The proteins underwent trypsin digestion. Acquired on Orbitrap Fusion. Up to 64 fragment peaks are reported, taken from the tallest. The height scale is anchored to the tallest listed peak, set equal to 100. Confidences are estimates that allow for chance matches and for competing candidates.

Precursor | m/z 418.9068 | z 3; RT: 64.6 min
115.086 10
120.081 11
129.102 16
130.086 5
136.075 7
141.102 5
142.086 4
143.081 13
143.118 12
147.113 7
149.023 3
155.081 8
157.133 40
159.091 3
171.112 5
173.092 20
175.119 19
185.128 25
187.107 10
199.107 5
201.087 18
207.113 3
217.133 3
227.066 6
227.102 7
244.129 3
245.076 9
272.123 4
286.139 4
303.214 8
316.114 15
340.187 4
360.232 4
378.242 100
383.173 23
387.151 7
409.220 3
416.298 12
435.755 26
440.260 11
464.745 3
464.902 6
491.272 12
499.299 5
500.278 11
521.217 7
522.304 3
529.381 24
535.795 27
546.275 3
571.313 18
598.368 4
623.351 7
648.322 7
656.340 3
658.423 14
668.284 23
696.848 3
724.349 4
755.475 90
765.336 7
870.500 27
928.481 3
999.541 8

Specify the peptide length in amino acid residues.
11 residues.

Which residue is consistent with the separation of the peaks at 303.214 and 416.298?
Gap: 113.084 | Match: leucine or isoleucine (L/I) | Residue mass: 113.084

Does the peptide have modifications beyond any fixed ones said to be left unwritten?
No.

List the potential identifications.
1. LAAEDPELLKR (99%)

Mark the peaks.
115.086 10 internal-AA-CO
120.081 11 ?
129.102 16 ?
130.086 5 ?
136.075 7 ?
141.102 5 ?
142.086 4 ?
143.081 13 internal-AA
143.118 12 ?
147.113 7 ?
149.023 3 ?
155.081 8 ?
157.133 40 a2
159.091 3 ?
171.112 5 ?
173.092 20 internal-AE-CO
175.119 19 y1
185.128 25 b2
187.107 10 ?
199.107 5 internal-PE-CO
201.087 18 internal-AE
207.113 3 ?
217.133 3 ?
227.066 6 internal-ED-H2O
227.102 7 internal-PE
244.129 3 ?
245.076 9 internal-ED
272.123 4 internal-AAE
286.139 4 ?
303.214 8 y2
316.114 15 internal-AED
340.187 4 internal-PEL
360.232 4 ?
378.242 100 y6++
383.173 23 ?
387.151 7 internal-AAED
409.220 3 ?
416.298 12 y3
435.755 26 y7++
440.260 11 ?
464.745 3 ?
464.902 6 ?
491.272 12 y8-H2O++
499.299 5 ?
500.278 11 y8++
521.217 7 ?
522.304 3 ?
529.381 24 y4
535.795 27 y9++
546.275 3 ?
571.313 18 y10++
598.368 4 ?
623.351 7 ?
648.322 7 ?
656.340 3 ?
658.423 14 y5
668.284 23 ?
696.848 3 ?
724.349 4 ?
755.475 90 y6
765.336 7 ?
870.500 27 y7
928.481 3 ?
999.541 8 y8

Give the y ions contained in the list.
y1, y2, y3, y4, y5, y6, y7, y8, y9 and y10.